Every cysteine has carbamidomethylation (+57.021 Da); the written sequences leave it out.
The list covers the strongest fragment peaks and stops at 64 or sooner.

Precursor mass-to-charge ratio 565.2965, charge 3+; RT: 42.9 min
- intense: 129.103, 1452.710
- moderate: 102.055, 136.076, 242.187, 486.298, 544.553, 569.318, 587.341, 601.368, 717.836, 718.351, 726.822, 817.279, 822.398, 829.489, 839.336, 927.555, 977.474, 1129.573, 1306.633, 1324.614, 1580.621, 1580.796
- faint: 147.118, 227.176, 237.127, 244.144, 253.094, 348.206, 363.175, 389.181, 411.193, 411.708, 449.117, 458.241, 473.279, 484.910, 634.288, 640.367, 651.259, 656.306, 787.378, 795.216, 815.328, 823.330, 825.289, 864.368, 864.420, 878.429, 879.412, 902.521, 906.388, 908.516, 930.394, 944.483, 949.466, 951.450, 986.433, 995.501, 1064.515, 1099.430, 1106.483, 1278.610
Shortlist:
1) LKPQYLEELPGQLK with a calcium ion in place of two protons (+37.947 Da); the site is not settled, 90%
Protein: Glutathione S-transferase (CK820_G0043735, A0A6D2X6L8)
Organism: Pan troglodytes
Measured neutral mass: 1692.868 Da
Marked peaks: immonium E at 102.055, y1-H2O+ at 129.103, immonium Y at 136.076, b2+ at 242.187, internal PQY at 389.181, y7++ at 411.708, b12++ at 717.836, y12-NH3++ at 718.351, y7+ at 822.398, y8+ at 951.450, y9+ at 1064.515, b11+ at 1306.633, y12+ at 1452.710, y13+ at 1580.796

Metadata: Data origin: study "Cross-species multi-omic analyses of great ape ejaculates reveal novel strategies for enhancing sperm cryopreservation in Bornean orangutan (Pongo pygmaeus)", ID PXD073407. Species in the dataset: Pan troglodytes and Pongo pygmaeus. Sample details: material: seminal plasma. For digestion, trypsin was used. Tandem mass spectra were obtained on Orbitrap Fusion.